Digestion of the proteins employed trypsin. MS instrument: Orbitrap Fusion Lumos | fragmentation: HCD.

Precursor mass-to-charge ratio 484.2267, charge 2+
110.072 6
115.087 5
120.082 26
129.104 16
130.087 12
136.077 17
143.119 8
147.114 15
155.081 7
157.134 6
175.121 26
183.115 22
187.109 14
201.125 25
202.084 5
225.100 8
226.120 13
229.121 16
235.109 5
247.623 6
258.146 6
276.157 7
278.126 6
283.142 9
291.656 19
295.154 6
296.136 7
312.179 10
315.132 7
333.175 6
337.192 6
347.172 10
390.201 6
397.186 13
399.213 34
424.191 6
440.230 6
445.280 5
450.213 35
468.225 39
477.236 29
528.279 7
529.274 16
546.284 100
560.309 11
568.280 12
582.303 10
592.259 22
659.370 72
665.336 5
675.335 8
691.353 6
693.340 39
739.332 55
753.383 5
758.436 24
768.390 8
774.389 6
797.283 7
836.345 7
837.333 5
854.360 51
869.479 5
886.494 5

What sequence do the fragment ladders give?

A neutral mass of 966.439 Da follows from the precursor at m/z 484.2267 with charge 2+.

y series read C-terminus first; origin at water plus a proton (19.018):
y1 147.114: +128.096 = K
y2 276.157: +129.043 = E
y3 390.201: +114.044 = N
y4 477.236: +87.035 = S
y5 592.259: +115.023 = D
y6 739.332: +147.073 = F
y7 854.360: +115.028 = D
Last y ion to MH+: 113.09 = L/I

The peptide in the match is LDFDSNEK, at 966.429 Da by calculation. The ladders do not distinguish L from I.

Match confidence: secure
Marked peaks: 147.114 is y1 | 276.157 is y2 | 390.201 is y3 | 477.236 is y4 | 592.259 is y5 | 739.332 is y6 | 854.360 is y7 | 229.121 is b2 | 129.104 is y1-H2O | 130.087 is y1-NH3 | 258.146 is y2-H2O | 836.345 is y7-H2O | 837.333 is y7-NH3 | 201.125 is a2 | 120.082 is immonium F